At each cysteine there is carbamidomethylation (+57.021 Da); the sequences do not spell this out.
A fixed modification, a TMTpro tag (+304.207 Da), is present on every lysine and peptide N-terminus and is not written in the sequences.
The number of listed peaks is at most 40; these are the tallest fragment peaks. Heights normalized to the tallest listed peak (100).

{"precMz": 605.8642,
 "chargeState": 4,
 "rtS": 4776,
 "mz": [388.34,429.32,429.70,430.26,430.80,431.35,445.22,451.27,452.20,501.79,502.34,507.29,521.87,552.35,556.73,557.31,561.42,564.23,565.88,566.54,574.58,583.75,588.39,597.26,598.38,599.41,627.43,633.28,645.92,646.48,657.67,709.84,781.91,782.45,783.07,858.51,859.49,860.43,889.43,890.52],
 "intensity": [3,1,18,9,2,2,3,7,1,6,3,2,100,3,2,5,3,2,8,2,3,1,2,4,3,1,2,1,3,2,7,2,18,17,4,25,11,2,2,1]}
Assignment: GVLGEELQKPYFK 99%
Modified residues: only the fixed ones | Calculated monoisotopic mass: 2419.4297 Da | Mass error: -0.8 ppm | Backbone bonds with an ion: 5 of 12 | Protein: Uracil-DNA glycosylase (ung, A0A291Q3N1) | Position in protein: 13-25 | Residues the ladder does not order: G1-E6, P10-F12
Peaks accounted for: 858.51 [y4], 429.70 [y4^2], 781.91 [b9^2], 859.49 [y4 iso1], 565.88 [b8^2], 451.27 [y1], 501.79 [b7^2], 645.92 [y5^2], 445.22 [b6^2], 889.43 [b6], 890.52 [b6 iso1], 452.20 [y1 iso1]

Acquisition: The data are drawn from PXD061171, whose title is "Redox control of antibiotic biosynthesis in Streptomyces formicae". The sample analysed here came from Streptomyces formicae. Sample conditions: material: whole-cell biomass; medium: SFM agar; time: 5 days growth. The enzyme used for digestion was trypsin. Note that the data were acquired on Orbitrap Eclipse with CID fragmentation. Fragments were measured at unit resolution, so match them within 0.5 m/z.